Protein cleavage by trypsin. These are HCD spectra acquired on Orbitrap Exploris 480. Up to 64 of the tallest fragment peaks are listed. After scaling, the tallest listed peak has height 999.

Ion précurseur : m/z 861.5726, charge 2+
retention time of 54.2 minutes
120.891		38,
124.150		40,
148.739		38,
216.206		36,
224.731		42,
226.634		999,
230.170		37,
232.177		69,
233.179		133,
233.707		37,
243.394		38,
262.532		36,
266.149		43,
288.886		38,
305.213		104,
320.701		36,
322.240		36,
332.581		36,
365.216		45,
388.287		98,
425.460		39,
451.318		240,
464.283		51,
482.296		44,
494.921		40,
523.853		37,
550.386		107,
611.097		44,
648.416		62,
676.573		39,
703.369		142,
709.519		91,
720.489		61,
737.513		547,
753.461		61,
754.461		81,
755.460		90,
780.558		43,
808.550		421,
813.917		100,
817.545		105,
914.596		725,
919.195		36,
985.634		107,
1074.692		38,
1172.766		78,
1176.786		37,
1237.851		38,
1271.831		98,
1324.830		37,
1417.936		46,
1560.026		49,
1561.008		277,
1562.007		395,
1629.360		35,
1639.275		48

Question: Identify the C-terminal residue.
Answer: Lysine, symbol K.

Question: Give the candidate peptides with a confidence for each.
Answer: {"(+304.21)-K(+304.21)APPAVVK(+304.21)": "99%"}

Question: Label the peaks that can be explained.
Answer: y1 (451.318); y2 (550.386); y4 (720.489); y5 (817.545); y6 (914.596); y7 (985.634); b1 (737.513); b2 (808.550); b6 (1172.766); b7 (1271.831); a1 (709.519); a2 (780.558); int. APP (266.149); int. PPAV (365.216); int. PPAVV (464.283); whole tag (305.213)

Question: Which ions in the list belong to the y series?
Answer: y1, y2, y4, y5, y6 and y7.